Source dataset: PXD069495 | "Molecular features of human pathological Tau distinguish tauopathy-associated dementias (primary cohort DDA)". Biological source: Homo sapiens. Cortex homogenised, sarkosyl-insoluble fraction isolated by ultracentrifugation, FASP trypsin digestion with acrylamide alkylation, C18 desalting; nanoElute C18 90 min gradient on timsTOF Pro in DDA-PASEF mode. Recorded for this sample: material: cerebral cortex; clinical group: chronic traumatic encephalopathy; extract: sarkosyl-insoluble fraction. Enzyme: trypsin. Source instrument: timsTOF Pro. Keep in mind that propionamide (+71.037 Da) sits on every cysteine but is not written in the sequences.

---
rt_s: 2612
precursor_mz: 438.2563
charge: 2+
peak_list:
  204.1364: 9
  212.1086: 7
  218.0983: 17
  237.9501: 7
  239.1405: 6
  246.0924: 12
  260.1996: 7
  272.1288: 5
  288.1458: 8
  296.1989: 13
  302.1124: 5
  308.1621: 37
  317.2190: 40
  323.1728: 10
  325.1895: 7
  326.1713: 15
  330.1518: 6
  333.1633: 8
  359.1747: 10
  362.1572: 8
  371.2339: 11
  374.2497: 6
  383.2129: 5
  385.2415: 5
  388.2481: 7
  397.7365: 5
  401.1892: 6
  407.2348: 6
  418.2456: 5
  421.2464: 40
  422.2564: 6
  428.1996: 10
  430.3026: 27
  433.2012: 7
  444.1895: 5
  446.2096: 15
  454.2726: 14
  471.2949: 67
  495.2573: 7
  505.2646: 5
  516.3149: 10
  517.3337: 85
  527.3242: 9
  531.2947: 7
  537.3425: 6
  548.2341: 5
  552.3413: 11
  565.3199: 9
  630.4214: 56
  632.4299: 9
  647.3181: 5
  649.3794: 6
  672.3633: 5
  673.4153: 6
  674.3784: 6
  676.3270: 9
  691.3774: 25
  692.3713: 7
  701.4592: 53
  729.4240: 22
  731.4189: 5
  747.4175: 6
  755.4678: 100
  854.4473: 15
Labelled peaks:
* 204.1364 = y2
* 317.2190 = y3
* 430.3026 = y4
* 517.3337 = y5
* 630.4214 = y6
* 701.4592 = y7
* 246.0924 = b2
* 359.1747 = b3
* 446.2096 = b4
* 672.3633 = b6
* 428.1996 = b4-H2O
* 218.0983 = a2
Putative IDs:
1) CAISILGK 99%
Modifications: only the fixed ones
Molecular formula: C38H70N10O11S
Monoisotopic mass: 874.4946 Da
Explained intensity: 35%
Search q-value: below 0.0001
Species: Homo sapiens
Specificity: one end was not made by the enzyme
Residues whose order the peaks leave open: G7-K8